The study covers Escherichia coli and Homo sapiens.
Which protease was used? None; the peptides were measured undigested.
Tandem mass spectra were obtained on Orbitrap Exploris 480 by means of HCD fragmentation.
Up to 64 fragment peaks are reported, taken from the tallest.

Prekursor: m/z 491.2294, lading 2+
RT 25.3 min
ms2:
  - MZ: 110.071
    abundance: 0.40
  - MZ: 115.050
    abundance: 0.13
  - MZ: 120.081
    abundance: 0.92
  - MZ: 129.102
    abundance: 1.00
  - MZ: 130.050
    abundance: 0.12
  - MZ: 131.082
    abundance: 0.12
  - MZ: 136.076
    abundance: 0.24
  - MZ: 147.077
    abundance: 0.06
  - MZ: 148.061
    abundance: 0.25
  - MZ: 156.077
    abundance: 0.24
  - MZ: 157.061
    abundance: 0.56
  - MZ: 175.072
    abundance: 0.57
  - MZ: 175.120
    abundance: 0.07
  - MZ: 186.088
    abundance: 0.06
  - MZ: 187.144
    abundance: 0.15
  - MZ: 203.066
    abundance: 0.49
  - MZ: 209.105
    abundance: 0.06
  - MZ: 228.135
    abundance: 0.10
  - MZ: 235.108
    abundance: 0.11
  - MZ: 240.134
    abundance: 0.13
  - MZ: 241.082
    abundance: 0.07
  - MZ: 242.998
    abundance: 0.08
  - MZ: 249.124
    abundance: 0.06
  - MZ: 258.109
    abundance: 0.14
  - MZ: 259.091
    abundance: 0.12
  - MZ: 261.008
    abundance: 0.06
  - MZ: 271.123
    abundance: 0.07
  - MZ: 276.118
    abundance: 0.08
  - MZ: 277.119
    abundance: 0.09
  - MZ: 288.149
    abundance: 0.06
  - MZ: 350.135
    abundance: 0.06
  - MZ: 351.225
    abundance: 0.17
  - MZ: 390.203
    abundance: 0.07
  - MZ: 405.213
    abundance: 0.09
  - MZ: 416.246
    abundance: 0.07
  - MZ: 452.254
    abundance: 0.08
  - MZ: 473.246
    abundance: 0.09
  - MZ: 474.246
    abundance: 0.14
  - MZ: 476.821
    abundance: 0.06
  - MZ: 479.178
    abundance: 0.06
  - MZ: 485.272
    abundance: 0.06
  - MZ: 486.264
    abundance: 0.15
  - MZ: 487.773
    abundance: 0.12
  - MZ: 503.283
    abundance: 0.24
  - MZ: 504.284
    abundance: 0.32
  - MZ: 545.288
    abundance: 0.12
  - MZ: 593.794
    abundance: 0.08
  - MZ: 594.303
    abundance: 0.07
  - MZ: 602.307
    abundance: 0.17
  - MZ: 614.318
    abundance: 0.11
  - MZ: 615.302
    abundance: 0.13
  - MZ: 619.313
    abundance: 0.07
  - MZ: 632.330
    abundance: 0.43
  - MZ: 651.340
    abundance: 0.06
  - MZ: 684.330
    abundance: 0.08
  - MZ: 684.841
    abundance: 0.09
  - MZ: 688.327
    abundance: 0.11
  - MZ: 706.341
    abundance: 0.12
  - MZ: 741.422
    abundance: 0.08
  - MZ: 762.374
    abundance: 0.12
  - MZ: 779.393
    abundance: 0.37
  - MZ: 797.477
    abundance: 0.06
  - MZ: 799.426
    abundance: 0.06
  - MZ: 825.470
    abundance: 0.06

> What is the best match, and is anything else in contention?
SDFEKVQE 99%

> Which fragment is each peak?
148.061 -> y1 | 276.118 -> y2 | 503.283 -> y4 | 632.330 -> y5 | 779.393 -> y6 | 390.203 -> y6^2 | 203.066 -> b2 | 350.135 -> b3 | 479.178 -> b4 | 706.341 -> b6 | 130.050 -> y1-H2O | 258.109 -> y2-H2O | 259.091 -> y2-NH3 | 485.272 -> y4-H2O | 614.318 -> y5-H2O | 615.302 -> y5-NH3 | 762.374 -> y6-NH3 | 688.327 -> b6-H2O | 175.072 -> a2 | 228.135 -> int(VQ) | 249.124 -> int(FE-CO) | 277.119 -> int(FE) | 405.213 -> int(FEK) | 504.284 -> int(FEKV) | 120.081 -> imm(F)

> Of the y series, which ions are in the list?
y1, y2, y4, y5 and y6.

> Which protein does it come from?
Phosphomannomutase 2 (PMM2, O15305, Homo sapiens), residues 47 to 54.